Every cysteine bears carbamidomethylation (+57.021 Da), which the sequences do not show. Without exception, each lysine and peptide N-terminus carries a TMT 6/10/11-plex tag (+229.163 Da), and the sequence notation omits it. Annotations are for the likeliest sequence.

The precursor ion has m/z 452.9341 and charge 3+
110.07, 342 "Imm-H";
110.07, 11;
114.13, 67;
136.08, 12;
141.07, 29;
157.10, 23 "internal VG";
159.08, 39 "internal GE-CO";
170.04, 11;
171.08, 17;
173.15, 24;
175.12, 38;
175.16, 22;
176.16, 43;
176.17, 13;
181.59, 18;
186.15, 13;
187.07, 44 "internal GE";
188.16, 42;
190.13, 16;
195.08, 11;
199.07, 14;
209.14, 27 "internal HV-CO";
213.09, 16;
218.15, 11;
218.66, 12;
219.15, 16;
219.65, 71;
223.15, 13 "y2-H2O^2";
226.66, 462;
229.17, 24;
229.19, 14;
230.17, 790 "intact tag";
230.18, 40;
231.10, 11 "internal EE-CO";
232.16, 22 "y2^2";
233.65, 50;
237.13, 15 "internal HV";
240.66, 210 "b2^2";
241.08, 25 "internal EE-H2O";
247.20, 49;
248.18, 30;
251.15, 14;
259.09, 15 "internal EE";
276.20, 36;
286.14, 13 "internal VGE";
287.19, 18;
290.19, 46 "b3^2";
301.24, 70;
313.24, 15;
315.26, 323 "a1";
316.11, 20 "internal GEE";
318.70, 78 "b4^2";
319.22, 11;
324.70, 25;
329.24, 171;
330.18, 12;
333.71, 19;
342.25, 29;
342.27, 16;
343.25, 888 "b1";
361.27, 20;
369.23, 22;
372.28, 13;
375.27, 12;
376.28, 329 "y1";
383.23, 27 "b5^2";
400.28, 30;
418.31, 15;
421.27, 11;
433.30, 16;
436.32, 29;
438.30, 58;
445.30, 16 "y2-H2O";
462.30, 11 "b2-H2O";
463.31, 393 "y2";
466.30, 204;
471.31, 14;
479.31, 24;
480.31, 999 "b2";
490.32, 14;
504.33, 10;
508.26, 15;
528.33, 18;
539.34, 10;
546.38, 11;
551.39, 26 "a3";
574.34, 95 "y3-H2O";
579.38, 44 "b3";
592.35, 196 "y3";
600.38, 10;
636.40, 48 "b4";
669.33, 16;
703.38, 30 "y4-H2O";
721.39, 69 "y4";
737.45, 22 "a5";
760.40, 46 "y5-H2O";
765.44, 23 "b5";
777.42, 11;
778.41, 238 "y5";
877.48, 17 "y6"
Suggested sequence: LHVGEESK, firm, 99%
PTMs: only the fixed ones
Error: -0.7 ppm
Bonds covered: 7 of 7
Order not shown by the fragments: none

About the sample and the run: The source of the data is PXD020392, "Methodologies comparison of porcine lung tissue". Species: Sus scrofa domesticus. The sample: material: lung tissue; tmt mix: control and hydrogen sulfide inhalation lung samples; fraction: fraction 4. The sample was digested using trypsin. MS instrument: Orbitrap Fusion Lumos | fragmentation: HCD.